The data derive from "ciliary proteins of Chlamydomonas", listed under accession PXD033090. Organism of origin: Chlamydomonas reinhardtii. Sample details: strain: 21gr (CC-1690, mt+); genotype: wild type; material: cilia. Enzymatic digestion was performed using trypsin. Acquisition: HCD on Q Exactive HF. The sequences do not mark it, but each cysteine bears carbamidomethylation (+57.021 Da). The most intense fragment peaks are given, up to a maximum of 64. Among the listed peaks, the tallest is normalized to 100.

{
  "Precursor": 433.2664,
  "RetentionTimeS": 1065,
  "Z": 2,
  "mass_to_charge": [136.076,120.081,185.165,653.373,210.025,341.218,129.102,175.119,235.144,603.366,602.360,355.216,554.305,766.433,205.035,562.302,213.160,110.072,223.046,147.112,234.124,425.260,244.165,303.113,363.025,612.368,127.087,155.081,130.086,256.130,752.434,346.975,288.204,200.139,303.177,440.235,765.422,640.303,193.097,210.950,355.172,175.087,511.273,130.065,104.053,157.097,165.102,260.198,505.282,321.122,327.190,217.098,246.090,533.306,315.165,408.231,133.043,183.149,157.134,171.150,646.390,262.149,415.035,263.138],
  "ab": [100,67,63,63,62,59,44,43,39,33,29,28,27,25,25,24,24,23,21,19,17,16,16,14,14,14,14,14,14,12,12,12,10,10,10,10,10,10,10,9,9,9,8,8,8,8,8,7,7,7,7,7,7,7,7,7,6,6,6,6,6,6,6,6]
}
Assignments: 175.119 y1 +R; 288.204 y2 +L; 425.260 y3 +H; 554.305 y4 +E; 653.373 y5 +V; 327.190 y5++; 752.434 y6 +V; 213.160 b2 +LV; 408.231 y3-NH3; 185.165 a2; 110.072 immonium H
Leading candidate: LVVEHLR
Estimated confidence: secure, 99%
Modifications: none; Intensity explained: 24%; Bond coverage: 6 of 6; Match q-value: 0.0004; Taxon: Chlamydomonas reinhardtii